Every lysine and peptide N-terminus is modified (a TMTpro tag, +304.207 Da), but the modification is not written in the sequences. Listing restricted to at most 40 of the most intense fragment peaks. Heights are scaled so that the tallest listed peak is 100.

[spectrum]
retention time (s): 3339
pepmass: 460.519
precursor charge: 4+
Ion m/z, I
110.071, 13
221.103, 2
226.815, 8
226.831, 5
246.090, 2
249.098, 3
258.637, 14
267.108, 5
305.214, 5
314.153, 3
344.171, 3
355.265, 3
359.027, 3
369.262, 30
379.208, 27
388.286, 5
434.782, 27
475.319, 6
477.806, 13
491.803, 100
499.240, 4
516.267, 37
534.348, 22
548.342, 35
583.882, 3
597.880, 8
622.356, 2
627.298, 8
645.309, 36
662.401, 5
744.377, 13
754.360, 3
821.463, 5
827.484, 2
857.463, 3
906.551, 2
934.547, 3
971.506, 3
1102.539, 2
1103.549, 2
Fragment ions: 379.208 is y3+ +GFR, 516.267 is y4+ +H, 258.637 is y4++, 645.309 is y5+ +E, 744.377 is y6+ +V, 857.463 is y7+ +L, 971.506 is y8+ +N, 1102.539 is y9+ +M, 369.262 is b1++ +K, 434.782 is b2++ +M, 491.803 is b3++ +N, 548.342 is b4++ +L, 597.880 is b5++ +V, 662.401 is b6++ +E, 499.240 is y4-NH3+, 627.298 is y5-H2O+, 314.153 is y5-H2O++, 246.090 is internal MN, 249.098 is internal EH-H2O, 267.108 is internal EH, 110.071 is immonium H, 305.214 is tag ion, 1103.549 is y9+ 13C
Top hit: KMNLVEHGFR (high)
Modifications: only the fixed ones | Formula: C70[13C]14H137N19[15N]4O20S | Explained intensity: 81% | Bond coverage: 7 of 9 | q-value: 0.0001 | Stretches of unproven order: G8-R10

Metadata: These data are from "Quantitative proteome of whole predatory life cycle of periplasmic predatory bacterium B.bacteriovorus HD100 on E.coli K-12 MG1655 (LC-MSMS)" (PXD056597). The origin of the sample is Bdellovibrio bacteriovorus HD100. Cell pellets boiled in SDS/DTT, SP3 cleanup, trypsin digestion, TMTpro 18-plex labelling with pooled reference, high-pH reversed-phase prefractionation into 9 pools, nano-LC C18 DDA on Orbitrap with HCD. Digestion: trypsin. The instrument used was Orbitrap Fusion Lumos.